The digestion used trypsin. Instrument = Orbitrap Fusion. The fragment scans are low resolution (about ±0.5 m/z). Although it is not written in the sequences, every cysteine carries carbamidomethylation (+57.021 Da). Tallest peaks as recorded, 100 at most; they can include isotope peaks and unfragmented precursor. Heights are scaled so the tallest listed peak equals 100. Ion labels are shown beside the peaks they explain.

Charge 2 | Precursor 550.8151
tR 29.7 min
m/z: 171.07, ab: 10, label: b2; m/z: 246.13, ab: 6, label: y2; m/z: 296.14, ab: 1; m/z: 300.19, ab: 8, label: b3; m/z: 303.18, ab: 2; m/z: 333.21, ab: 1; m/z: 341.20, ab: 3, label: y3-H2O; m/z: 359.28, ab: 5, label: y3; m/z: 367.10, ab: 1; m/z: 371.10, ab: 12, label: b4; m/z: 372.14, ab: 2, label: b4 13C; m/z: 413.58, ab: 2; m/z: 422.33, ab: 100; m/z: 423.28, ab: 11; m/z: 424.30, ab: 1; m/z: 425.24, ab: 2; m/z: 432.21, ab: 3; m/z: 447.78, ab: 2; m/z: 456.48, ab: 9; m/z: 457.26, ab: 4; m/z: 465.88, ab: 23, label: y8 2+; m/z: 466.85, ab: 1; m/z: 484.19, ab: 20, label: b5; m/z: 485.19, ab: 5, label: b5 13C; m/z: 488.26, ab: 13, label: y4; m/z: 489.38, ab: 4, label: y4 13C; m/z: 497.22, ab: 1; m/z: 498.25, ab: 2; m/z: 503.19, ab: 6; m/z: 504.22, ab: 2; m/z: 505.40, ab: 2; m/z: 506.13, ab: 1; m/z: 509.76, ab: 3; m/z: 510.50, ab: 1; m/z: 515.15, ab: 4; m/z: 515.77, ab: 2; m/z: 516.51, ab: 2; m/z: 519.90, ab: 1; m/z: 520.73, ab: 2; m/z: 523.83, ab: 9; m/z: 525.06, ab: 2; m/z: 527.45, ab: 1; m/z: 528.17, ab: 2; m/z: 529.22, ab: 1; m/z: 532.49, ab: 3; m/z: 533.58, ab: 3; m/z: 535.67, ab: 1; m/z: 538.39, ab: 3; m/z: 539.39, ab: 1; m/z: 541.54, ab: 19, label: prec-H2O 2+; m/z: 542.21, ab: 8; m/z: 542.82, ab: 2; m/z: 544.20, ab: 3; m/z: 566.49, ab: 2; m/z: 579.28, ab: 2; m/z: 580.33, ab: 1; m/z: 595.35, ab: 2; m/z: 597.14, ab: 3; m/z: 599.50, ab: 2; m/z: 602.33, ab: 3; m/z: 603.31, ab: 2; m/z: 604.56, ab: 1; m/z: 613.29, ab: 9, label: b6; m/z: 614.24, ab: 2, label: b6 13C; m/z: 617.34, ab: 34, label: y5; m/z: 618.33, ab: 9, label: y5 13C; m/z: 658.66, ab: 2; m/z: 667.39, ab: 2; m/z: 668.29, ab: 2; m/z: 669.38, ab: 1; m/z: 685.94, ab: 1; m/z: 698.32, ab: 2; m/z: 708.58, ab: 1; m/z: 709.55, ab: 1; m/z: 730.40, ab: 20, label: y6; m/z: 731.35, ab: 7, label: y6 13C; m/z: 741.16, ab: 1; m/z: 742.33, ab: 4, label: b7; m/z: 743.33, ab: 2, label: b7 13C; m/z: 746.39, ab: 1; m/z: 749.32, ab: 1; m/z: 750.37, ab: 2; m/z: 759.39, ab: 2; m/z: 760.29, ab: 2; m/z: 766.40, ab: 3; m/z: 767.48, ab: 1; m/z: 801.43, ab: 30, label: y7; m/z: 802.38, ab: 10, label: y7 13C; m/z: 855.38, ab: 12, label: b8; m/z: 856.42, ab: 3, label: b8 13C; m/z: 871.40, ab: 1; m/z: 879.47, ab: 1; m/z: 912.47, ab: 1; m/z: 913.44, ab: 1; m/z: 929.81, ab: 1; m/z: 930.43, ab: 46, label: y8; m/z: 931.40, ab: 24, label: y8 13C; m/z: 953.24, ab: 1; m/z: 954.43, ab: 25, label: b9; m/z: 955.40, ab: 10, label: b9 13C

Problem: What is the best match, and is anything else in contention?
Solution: AVEALEEIVK, almost certain, 99%

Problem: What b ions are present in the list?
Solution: b2, b3, b4, b5, b6, b7, b8 and b9.

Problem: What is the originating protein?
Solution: Xanthine phosphoribosyltransferase (xpt, A0AAC9QV49), residues 133 to 142.